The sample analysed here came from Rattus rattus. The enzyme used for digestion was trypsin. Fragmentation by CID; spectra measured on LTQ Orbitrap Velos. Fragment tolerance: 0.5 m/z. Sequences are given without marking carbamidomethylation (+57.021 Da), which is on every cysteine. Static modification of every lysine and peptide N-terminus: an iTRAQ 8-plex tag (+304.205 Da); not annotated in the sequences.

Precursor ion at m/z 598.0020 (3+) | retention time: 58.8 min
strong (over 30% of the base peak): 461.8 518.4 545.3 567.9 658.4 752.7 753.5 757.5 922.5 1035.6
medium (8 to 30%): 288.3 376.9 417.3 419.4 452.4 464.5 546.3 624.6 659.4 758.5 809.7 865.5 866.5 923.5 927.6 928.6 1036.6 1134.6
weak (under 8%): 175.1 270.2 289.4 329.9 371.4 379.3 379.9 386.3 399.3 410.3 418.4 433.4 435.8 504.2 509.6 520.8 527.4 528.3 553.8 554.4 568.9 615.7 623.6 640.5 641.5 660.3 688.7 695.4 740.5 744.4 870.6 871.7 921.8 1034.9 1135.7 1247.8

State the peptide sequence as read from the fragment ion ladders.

At charge 3+, a precursor m/z of 598.0020 gives a neutral mass of 1790.984 Da.

Starting from water plus a proton (19.018), the y series reads from the C-terminus:
y1 175.1: +156.1 = R
y2 288.3: +113.2 = L/I
y3 417.3: +129.0 = E
y4 545.3: +128.0 = Q
y5 658.4: +113.1 = L/I
y6 757.5: +99.1 = V
y7 870.6: +113.1 = L/I
y8 927.6: +57.0 = G
Interval from the last y ion to the full peptide (MH+): 864.4 = a gap (could be K(+304.21) + Q, after taking off the terminal +304.21, in either order)

b series, N-terminal end first, starting from the mass of a proton (1.007):
b1 452.4: +451.4 = maybe F, or M(+15.99), after taking off the terminal +304.21
b3 695.4: +243.0 = a gap (could be D + Q, or E + N, or G + W, or R + S, in either order)
b5 865.5: +170.1 = a gap (could be A + V, or G + L/I, in either order)
b6 922.5: +57.0 = G
b7 1035.6: +113.1 = L/I
b8 1134.6: +99.0 = V
b9 1247.8: +113.2 = L/I

The steps fix <gap 451.4><gap 243.0><gap 170.1>GLVLQELR, where a mass stands for residues that they leave open. Leu and Ile weigh the same, so both are written L.

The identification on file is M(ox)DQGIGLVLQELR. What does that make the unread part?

- (itraq8)-M(ox): calculated 451.241, observed 451.4
- DQ: calculated 243.086, observed 243.0
- GI: calculated 170.106, observed 170.1
The whole peptide comes to 1790.987 Da, against 1790.984 measured.

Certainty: near certain
Assignments: 175.1 = y1 | 270.2 = y2-H2O | 288.3 = y2 | 329.9 = y5^2+ | 376.9 = b4^2+ | 379.3 = y6^2+ | 399.3 = y3-H2O | 417.3 = y3 | 418.4 = y3 13C | 435.8 = y7^2+ | 452.4 = b1 | 461.8 = b6^2+ | 464.5 = y8^2+ | 518.4 = b7^2+ | 520.8 = y9^2+ | 527.4 = y4-H2O | 528.3 = y4-NH3 | 545.3 = y4 | 546.3 = y4 13C | 567.9 = b8^2+ | 624.6 = b9^2+ | 640.5 = y5-H2O | 658.4 = y5 | 659.4 = y5 13C | 695.4 = b3 | 740.5 = y6-NH3 | 752.7 = b11^2+ | 757.5 = y6 | 758.5 = y6 13C | 809.7 = b12^2+ | 865.5 = b5 | 866.5 = b5 13C | 870.6 = y7 | 871.7 = y7 13C | 922.5 = b6 | 923.5 = b6 13C | 927.6 = y8 | 928.6 = y8 13C | 1035.6 = b7 | 1036.6 = b7 13C | 1134.6 = b8 | 1135.7 = b8 13C | 1247.8 = b9